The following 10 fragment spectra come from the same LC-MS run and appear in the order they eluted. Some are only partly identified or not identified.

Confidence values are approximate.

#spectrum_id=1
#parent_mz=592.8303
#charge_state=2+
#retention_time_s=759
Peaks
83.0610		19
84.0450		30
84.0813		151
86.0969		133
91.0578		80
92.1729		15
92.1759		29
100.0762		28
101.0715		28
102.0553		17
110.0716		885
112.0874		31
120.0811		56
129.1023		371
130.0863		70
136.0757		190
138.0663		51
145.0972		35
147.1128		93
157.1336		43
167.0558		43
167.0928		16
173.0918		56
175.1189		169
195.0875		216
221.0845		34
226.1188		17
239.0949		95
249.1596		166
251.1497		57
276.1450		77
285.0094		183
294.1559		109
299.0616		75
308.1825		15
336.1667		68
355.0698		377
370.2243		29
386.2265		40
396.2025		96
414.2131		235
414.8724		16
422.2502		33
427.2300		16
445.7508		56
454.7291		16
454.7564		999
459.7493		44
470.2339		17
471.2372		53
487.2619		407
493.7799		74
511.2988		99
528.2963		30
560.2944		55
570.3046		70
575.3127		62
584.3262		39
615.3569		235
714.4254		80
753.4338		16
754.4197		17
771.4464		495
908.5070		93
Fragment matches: y1 175.1189, y5 487.2619, y6 615.3569, y6^2 308.1825, y7 714.4254, y8 771.4464, y8^2 386.2265, y9 908.5070, y9^2 454.7564, y10^2 511.2988, b3 414.2131, b4 471.2372, b5 570.3046, y5-NH3 470.2339, y8-H2O 753.4338, y8-NH3 754.4197, y9-H2O^2 445.7508, b3-H2O 396.2025, a2 249.1596, int. HG-CO 167.0928, int. HG 195.0875, int. PGA 226.1188, int. LH 251.1497, int. HGV 294.1559, int. HGVK 422.2502, Imm-K-NH3 84.0813, Imm-L/I 86.0969, Imm-H 110.0716, Imm-R-NH3 112.0874, Imm-Y 136.0757
Possible identities: {"YLHGVKPGASR": 0.99}

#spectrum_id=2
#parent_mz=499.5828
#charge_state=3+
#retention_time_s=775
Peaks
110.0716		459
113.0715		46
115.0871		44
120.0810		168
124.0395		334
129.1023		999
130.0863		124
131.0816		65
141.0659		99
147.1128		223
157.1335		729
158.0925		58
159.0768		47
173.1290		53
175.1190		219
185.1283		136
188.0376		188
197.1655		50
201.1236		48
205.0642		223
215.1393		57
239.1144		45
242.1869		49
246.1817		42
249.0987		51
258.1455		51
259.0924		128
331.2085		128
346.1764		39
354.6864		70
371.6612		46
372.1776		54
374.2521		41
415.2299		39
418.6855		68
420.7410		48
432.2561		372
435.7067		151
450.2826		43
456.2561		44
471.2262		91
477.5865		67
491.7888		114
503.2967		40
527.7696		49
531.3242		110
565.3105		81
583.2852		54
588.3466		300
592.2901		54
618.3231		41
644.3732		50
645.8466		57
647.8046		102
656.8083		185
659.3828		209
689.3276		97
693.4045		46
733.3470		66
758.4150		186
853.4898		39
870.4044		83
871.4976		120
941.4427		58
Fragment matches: y1 147.1128, y3 374.2521, y4 503.2967, y5 618.3231, y6 733.3470, y7 870.4044, y7^2 435.7067, y8 941.4427, y8^2 471.2262, y9^2 527.7696, y10^2 592.2901, y11^2 656.8083, b2 185.1283, y1-H2O 129.1023, y1-NH3 130.0863, y10-H2O^2 583.2852, y11-H2O^2 647.8046, a2 157.1335, int. IEE 372.1776, Imm-H 110.0716
Possible identities: {"AIEEIAHDDEARK": 0.99}
Another precursor seems to contribute: KLNVNANVK/2 at m/z 500.30, with b2 242.1869, y2 246.1817, y6 644.3732, y7 758.4150, b8 853.4898, y8 871.4976

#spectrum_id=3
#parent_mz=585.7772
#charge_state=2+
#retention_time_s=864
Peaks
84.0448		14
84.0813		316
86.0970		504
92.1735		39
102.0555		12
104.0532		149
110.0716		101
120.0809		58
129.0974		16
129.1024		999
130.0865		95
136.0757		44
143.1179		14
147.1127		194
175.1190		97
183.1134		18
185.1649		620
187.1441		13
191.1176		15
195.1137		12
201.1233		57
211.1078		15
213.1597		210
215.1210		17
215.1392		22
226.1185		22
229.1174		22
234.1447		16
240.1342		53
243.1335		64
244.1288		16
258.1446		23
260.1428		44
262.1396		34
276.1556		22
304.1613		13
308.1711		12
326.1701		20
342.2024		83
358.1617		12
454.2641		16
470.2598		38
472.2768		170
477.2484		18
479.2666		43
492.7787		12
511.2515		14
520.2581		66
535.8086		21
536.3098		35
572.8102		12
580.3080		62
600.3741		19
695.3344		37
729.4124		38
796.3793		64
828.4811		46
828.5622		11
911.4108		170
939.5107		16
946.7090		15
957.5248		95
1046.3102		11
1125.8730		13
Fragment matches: y1 175.1190, y2 304.1613, y4 580.3080, y5 695.3344, y6 796.3793, y7 911.4108, y8^2 520.2581, b2 260.1428, y8-H2O^2 511.2515, Imm-E-H2O 84.0448, Imm-K-NH3 84.0813, Imm-L/I 86.0970, Imm-E 102.0555, Imm-M 104.0532, Imm-Y 136.0757
Possible identities: {"MKDTDYIER": 0.99}
Another precursor seems to contribute: VIEVEKPVEK/2 at m/z 585.34, with y1 147.1127, b2 213.1597, y2 276.1556, b3 342.2024, y4 472.2768, y5 600.3741, y6 729.4124, y7 828.4811, y8 957.5248

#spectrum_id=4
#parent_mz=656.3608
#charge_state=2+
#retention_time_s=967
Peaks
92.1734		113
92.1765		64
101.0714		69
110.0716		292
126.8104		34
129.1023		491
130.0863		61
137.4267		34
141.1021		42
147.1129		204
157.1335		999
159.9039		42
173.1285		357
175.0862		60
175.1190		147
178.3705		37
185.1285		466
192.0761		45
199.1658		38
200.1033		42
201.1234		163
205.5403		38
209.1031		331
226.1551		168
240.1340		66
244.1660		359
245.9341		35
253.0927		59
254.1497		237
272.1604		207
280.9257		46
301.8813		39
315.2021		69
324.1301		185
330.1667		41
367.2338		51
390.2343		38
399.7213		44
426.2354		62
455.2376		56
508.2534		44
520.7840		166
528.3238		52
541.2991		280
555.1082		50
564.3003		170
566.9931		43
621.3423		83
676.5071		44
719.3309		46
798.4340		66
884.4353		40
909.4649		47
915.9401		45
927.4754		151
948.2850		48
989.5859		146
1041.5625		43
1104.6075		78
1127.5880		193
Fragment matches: y1 147.1129, y2 244.1660, y3 315.2021, y5 541.2991, y7 798.4340, y7^2 399.7213, y8 927.4754, y9^2 520.7840, y10 1127.5880, y10^2 564.3003, b2 185.1285, b3 272.1604, y1-H2O 129.1023, y1-NH3 130.0863, y2-H2O 226.1551, y4-H2O 426.2354, y8-H2O 909.4649, y8-H2O^2 455.2376, b3-H2O 254.1497, b4-H2O 367.2338, a2 157.1335, int. IS-CO 173.1285, int. IS 201.1234, int. SIE 330.1667
Possible identities: {"AISIEEKPEAPK": 0.99}

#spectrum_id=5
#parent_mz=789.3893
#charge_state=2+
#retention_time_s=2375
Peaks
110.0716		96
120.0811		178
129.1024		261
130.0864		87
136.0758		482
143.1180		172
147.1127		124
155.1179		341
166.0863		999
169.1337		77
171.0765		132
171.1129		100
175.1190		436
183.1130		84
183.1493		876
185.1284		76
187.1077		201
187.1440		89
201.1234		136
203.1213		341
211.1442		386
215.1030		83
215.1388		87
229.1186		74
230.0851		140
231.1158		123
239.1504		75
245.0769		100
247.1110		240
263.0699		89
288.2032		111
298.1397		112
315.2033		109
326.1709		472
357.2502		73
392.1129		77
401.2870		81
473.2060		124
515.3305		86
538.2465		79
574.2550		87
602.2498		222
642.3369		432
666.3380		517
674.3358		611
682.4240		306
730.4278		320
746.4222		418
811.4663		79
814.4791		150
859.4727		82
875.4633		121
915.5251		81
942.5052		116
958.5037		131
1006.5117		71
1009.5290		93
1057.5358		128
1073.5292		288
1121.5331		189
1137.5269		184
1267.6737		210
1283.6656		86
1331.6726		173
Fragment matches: y1 175.1190, y2 288.2032, y3 401.2870, y6 746.4222, y7 875.4633, y8 1006.5117, y9 1121.5331, y11 1331.6726, y11^2 666.3380, b2 247.1110, y6-CH4SO 682.4240, y7-CH4SO 811.4663, y8-CH4SO 942.5052, y9-CH4SO 1057.5358, y11-CH4SO 1267.6737, b2-CH4SO 183.1130
Possible identities: {"VM[Oxidation]PLDMEPTM[Oxidation]LLR": 0.80, "VM[Oxidation]PLDM[Oxidation]EPTMLLR": 0.20}

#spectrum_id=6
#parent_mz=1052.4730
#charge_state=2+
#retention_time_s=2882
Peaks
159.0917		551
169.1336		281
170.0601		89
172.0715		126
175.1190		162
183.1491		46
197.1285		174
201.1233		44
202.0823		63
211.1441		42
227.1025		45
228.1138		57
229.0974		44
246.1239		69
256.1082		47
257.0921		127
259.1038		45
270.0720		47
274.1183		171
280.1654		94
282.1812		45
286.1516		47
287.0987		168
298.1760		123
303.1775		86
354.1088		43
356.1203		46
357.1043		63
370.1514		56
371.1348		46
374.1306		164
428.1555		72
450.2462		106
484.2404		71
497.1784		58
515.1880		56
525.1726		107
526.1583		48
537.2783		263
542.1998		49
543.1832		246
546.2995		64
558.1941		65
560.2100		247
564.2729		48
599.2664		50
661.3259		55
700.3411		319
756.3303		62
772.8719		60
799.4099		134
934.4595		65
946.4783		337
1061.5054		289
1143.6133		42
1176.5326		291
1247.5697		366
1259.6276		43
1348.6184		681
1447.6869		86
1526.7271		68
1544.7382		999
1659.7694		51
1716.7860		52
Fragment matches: y1 175.1190, y2 303.1775, y3 450.2462, y4 537.2783, y5 700.3411, y6 799.4099, y7 946.4783, y8 1061.5054, y9 1176.5326, y10 1247.5697, y11 1348.6184, y12 1447.6869, y13 1544.7382, y13^2 772.8719, y14 1659.7694, y15 1716.7860, b2 274.1183, b5 560.2100, b7 756.3303, y2-NH3 286.1516, y13-H2O 1526.7271, b2-H2O 256.1082, b3-H2O 370.1514, b3-NH3 371.1348, b4-NH3 428.1555, b5-H2O 542.1998, b5-NH3 543.1832, a2 246.1239, int. PV-CO 169.1336, int. NG 172.0715, int. PV 197.1285, int. VT 201.1233, int. SN 202.0823, int. SNG 259.1038, int. PVT-H2O 280.1654, int. NGD 287.0987, int. PVT 298.1760, int. SNGD 374.1306, int. PVTAD 484.2404, int. PVTADD 599.2664, Imm-W 159.0917
Possible identities: {"WSNGDPVTADDFVYSFQR": 0.99}

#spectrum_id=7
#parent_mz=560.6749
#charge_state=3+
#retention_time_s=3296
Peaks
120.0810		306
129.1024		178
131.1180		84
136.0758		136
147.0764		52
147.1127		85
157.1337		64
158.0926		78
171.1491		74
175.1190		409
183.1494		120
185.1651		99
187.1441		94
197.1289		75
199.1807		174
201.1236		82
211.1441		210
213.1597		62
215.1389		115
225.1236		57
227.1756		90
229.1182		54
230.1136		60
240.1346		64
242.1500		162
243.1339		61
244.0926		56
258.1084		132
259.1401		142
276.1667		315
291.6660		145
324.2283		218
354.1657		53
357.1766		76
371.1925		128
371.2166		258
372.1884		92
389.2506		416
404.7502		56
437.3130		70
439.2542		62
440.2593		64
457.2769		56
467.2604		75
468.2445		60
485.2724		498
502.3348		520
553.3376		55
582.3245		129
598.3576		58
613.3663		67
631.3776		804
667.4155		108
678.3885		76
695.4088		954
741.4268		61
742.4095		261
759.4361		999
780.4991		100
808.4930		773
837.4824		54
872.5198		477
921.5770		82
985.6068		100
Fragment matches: y1 175.1190, y2 276.1667, y3 389.2506, y4 502.3348, y5 631.3776, y6 759.4361, y7 872.5198, y8 985.6068, b3 372.1884, b4 485.2724, b5 582.3245, b5^2 291.6660, b6 695.4088, b7 808.4930, b7^2 404.7502, b8 921.5770, y1-NH3 158.0926, y2-NH3 259.1401, y5-H2O 613.3663, y6-H2O 741.4268, y6-NH3 742.4095, y6-H2O^2 371.2166, b2-NH3 240.1346, b2-H2O^2 120.0810, b4-H2O 467.2604, b4-NH3 468.2445, b6-NH3 678.3885, a4 457.2769, a6 667.4155, a7 780.4991, int. IP-CO 183.1494, int. LT-CO 187.1441, int. LT-H2O 197.1289, int. LL-CO 199.1807, int. DI-CO 201.1236, int. IP 211.1441, int. LT 215.1389, int. EL-H2O 225.1236, int. LL 227.1756, int. DI 229.1182, int. QE-CO 230.1136, int. LQ 242.1500, int. EL 243.1339, int. QD 244.0926, int. QE 258.1084, int. IPL 324.2283, int. QDI 357.1766, int. LQE 371.1925, int. IPLL 437.3130, int. DIPL 439.2542
Possible identities: {"KQDIPLLLQELLTR": 0.99}

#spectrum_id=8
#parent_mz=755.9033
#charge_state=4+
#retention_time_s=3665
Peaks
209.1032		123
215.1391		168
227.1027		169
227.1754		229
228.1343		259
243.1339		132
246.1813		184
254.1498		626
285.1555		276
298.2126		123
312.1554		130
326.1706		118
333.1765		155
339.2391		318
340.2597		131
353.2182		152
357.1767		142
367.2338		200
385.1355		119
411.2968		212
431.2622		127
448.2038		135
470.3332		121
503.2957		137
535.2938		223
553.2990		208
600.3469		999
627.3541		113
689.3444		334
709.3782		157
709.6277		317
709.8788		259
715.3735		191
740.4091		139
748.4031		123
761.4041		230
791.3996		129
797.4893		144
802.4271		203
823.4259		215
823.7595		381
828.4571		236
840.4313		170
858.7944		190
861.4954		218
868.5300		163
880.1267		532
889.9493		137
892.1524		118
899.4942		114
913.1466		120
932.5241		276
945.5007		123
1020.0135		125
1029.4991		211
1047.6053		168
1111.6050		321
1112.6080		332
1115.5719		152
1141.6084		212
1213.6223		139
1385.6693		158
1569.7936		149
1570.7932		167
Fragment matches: y2 246.1813, y4 431.2622, y7 748.4031, y9 932.5241, y10^2 535.2938, y12^2 627.3541, y21^2 1141.6084, y21^3 761.4041, y23^3 823.4259, y25^3 880.1267, y26^3 913.1466, y27^3 945.5007, y27^4 709.3782, y8-CH4SO 797.4893, y9-CH4SO 868.5300, y10-CH4SO^2 503.2957, int. GLG 228.1343, int. PVG 254.1498, int. GIN 285.1555, int. EPV 326.1706, int. VPVG 353.2182, int. GLGE 357.1767, int. PVGL 367.2338, int. PVGLGE 553.2990, y27^4+i 709.6277, y27^4+2i 709.8788, y23^3+i 823.7595
Possible identities: {"SVPVGLGEPVFDRLDADIAHALM[Oxidation]GINAVK": 0.90}

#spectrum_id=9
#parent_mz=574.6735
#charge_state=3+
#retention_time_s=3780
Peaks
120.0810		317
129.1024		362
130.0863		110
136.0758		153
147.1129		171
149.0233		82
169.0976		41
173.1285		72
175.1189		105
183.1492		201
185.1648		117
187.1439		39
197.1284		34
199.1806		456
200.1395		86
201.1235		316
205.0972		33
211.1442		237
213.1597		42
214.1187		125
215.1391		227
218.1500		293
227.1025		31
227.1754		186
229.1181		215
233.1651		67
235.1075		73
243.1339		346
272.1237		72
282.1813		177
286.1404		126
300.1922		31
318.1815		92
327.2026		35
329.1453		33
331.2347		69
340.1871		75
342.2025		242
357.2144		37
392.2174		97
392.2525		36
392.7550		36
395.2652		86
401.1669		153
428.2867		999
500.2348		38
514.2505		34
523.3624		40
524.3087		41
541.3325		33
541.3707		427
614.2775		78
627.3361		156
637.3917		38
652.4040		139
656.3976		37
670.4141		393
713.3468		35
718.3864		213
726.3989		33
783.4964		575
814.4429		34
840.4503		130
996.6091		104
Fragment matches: y1 147.1129, y2 218.1500, y3 331.2347, y4 428.2867, y5 541.3707, y6 670.4141, y7 783.4964, y7^2 392.2525, y10 996.6091, b2 227.1754, b3 342.2025, b6 627.3361, b7 726.3989, b9 840.4503, y1-H2O 129.1024, y1-NH3 130.0863, y2-H2O 200.1395, y2-NH3 201.1235, y6-H2O 652.4040, a2 199.1806, int. LP-CO 183.1492, int. VL-CO 185.1648, int. LP 211.1442, int. VL 213.1597, int. VGG 214.1187, int. LE-CO 215.1391, int. ID 229.1181, int. LE 243.1339, int. GDV 272.1237, int. PLA 282.1813, int. DLG 286.1404, int. GGVL 327.2026, int. GDVG 329.1453, int. ELP 340.1871, int. LPLA 395.2652, int. DLGD 401.1669, y7^2+i 392.7550
Possible identities: {"IIDLGDVGGVLELPLAK": 0.99}

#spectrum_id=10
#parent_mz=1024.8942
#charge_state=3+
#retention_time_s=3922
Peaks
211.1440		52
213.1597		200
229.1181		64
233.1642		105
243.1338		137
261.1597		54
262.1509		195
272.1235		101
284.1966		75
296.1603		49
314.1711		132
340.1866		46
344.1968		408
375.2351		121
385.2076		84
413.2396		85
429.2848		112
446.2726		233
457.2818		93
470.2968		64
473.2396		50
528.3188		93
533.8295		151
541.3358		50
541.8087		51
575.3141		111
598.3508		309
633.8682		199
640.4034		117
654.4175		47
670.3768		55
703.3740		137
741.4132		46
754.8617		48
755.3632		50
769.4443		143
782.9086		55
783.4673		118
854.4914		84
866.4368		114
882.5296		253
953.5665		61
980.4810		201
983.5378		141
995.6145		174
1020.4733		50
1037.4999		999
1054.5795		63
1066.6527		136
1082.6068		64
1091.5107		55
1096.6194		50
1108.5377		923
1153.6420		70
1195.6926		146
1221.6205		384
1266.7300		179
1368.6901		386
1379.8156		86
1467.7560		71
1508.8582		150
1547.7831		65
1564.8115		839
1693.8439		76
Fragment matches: y2 262.1509, y3 375.2351, y4 446.2726, y5 575.3141, y6 703.3740, y7 866.4368, y8 980.4810, y9 1037.4999, y10 1108.5377, y11 1221.6205, y12 1368.6901, y13 1467.7560, y14 1564.8115, y14^2 782.9086, y15 1693.8439, b2 213.1597, b3 284.1966, b4 413.2396, b5 541.3358, b6 640.4034, b7 769.4443, b8 882.5296, b9 995.6145, b10 1066.6527, b10^2 533.8295, b11 1195.6926, b11^2 598.3508, b12 1266.7300, b12^2 633.8682, b13 1379.8156, b14 1508.8582, y9-NH3 1020.4733, y10-NH3 1091.5107, y14-NH3 1547.7831, int. VE 229.1181, int. FI-CO 233.1642, int. EI 243.1338, int. FI 261.1597, int. AEA 272.1235, int. LAE-H2O 296.1603, int. LAE 314.1711, int. LEP 340.1866, int. PVF 344.1968, int. LAEA 385.2076, int. PVFI 457.2818, int. KVEI 470.2968, int. EPVF 473.2396, int. PVFIA 528.3188
Possible identities: {"VLAEKVEILAEALEPVFIAGNYQEALSR": 0.99}

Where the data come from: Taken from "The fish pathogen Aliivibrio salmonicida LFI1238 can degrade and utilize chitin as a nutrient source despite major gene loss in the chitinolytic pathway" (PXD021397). The sample was sourced from Aliivibrio salmonicida LFI1238. Conditions of this sample: strain: LFI1238; medium: minimal medium with 1% beta-chitin as sole carbon source; time: mid-exponential phase. The digest was prepared with trypsin. Instrument and fragmentation method: Q Exactive, HCD.